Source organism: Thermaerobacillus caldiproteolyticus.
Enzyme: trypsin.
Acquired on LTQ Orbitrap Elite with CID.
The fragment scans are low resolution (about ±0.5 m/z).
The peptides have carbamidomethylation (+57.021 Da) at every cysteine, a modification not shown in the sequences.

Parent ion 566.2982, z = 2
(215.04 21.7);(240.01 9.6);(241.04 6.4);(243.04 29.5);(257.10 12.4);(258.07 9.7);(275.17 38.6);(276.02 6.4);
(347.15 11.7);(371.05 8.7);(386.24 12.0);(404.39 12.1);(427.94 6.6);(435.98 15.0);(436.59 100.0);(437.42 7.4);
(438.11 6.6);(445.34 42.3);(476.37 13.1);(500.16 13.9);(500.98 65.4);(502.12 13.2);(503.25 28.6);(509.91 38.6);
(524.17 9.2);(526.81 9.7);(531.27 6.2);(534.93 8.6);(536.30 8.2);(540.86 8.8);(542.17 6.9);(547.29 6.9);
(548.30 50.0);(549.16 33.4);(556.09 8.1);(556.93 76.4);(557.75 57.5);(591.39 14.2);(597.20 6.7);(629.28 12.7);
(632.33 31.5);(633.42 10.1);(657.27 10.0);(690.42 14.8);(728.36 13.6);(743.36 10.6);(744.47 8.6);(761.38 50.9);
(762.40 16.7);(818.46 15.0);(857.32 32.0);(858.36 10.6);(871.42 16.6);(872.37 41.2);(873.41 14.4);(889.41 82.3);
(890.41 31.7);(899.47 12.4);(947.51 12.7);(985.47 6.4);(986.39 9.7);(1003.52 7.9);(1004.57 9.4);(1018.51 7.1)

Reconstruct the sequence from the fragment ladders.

The precursor's neutral mass is 1130.582 Da, given m/z 566.2982 and charge 2+.

From the C-terminus, the y series, with water plus one proton (19.018) as its origin:
y2 275.17: +256.15 = maybe K/Q + K/Q
y4 503.25: +228.08 = possibly D + L/I, or E + V, or M + P, or N + N (order not shown)
y5 632.33: +129.08 = E
y6 761.38: +129.05 = E
y7 889.41: +128.03 = K/Q
y8 1018.51: +129.10 = E
What remains between the final y ion and the whole peptide (MH+)? 113.08 = L/I

Take a proton (1.007) as the start and read the b series from the N-terminus:
b2 243.04: +242.03 = possibly E + L/I, or K/Q + N (order not shown)
b3 371.05: +128.01 = K/Q
b4 500.16: +129.11 = E
b5 629.28: +129.12 = E
b6 728.36: +99.08 = V
b7 857.32: +128.96 = E
b8 985.47: +128.15 = K/Q
The gap from the last b ion to the whole peptide (MH+, less water) is 128.11, which corresponds to K/Q

The peptide assignment is LEQEEVEKK, for which the calculated mass is 1130.582 Da. These steps cannot tell L from I or K from Q.

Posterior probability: 99%
Assignments: 275.17 y(2)+ +KK; 503.25 y(4)+ +VE; 632.33 y(5)+ +E; 761.38 y(6)+ +E; 889.41 y(7)+ +Q; 445.34 y(7)++; 1018.51 y(8)+ +E; 509.91 y(8)++; 243.04 b(2)+ +LE; 371.05 b(3)+ +Q; 500.16 b(4)+ +E; 629.28 b(5)+ +E; 728.36 b(6)+ +V; 857.32 b(7)+ +E; 985.47 b(8)+ +K; 257.10 y(2)-H2O+; 386.24 y(3)-H2O+; 743.36 y(6)-H2O+; 871.42 y(7)-H2O+; 215.04 a(2)+; 556.93 precursor-H2O++; 633.42 y(5)+ M+1; 762.40 y(6)+ M+1; 858.36 b(7)+ M+1; 890.41 y(7)+ M+1